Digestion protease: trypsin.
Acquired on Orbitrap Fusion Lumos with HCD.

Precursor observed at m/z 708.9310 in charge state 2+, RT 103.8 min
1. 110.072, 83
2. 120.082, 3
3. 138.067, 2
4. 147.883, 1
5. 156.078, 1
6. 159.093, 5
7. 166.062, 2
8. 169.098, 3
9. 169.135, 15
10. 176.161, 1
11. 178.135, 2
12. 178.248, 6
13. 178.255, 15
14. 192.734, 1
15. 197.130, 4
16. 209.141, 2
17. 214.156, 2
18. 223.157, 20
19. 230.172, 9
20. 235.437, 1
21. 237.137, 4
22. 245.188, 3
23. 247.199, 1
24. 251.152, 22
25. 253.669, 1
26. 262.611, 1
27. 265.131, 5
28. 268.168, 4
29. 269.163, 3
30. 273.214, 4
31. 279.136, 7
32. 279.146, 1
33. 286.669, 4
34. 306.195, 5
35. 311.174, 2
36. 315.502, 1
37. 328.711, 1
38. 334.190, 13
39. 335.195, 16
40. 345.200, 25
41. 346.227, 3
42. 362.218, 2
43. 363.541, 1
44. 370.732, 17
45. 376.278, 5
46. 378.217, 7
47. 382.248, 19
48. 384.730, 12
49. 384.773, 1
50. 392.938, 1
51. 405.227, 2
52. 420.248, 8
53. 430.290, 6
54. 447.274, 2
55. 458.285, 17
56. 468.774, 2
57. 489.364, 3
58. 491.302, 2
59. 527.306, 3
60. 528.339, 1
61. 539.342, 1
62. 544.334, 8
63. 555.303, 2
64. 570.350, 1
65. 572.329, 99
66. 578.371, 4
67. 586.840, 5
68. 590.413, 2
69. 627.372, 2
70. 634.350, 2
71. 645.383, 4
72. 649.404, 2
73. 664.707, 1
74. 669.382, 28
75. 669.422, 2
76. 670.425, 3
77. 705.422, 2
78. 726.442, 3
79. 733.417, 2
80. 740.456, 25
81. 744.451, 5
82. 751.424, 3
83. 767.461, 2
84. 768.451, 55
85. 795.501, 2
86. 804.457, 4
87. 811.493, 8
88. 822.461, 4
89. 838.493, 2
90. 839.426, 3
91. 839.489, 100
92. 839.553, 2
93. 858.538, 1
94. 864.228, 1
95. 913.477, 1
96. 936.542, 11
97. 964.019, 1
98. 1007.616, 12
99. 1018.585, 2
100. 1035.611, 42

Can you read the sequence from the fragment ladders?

Precursor record: m/z 708.9310 | charge 2+ | neutral mass 1415.847 Da.

y series, read from the C-terminus, beginning at water plus a proton (19.018):
y2 245.188: +226.170 = perhaps L/I + L/I
y3 382.248: +137.060 = H
y5 578.371: +196.123 = a gap (could be P + V, in either order)
y6 649.404: +71.033 = A
Interval from the last y ion to the full peptide (MH+): 767.45 = a gap that this step does not resolve

b ladder as read from the N-terminus, with a proton (1.007) as the base:
b1 345.200: +344.193 = D with the terminal +229.16
b2 458.285: +113.085 = L/I
b3 572.329: +114.044 = N
b4 669.382: +97.053 = P
b5 768.451: +99.069 = V
b6 839.489: +71.038 = A
b7 936.542: +97.053 = P
b8 1035.611: +99.069 = V
Remainder from the last b ion to MH+ minus water: 363.23 = a gap that this step does not resolve

Reading, N- to C-terminus: (+229.16)-DLNPVAPVH(226.170 Da) (unresolved stretches are given as masses). L = Leu or Ile.

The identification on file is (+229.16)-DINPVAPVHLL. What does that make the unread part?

LL weighs 226.168, for the gap of 226.170.
Its calculated mass is 1415.834 Da, and the precursor gives 1415.847.

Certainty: 99%
Ion assignments: imm. H at 110.072, internal AP at 169.098, internal PV-CO at 169.135, internal PV at 197.130, internal VH-CO at 209.141, internal HL-CO at 223.157, cleaved tag at 230.172, internal VH at 237.137, y2 at 245.188, internal HL at 251.152, internal PVA at 268.168, internal NPV at 311.174, internal PVH at 334.190, b1 at 345.200, y3 at 382.248, internal APVH at 405.227, a2 at 430.290, internal PVHL at 447.274, b2 at 458.285, a3 at 544.334, b3-NH3 at 555.303, b3 at 572.329, y5 at 578.371, b9^2 at 586.840, y6 at 649.404, b4 at 669.382, a5 at 740.456, b5-NH3 at 751.424, b5 at 768.451, a6 at 811.493, b6-NH3 at 822.461, b6 at 839.489, b7 at 936.542, a8 at 1007.616, b8-NH3 at 1018.585, b8 at 1035.611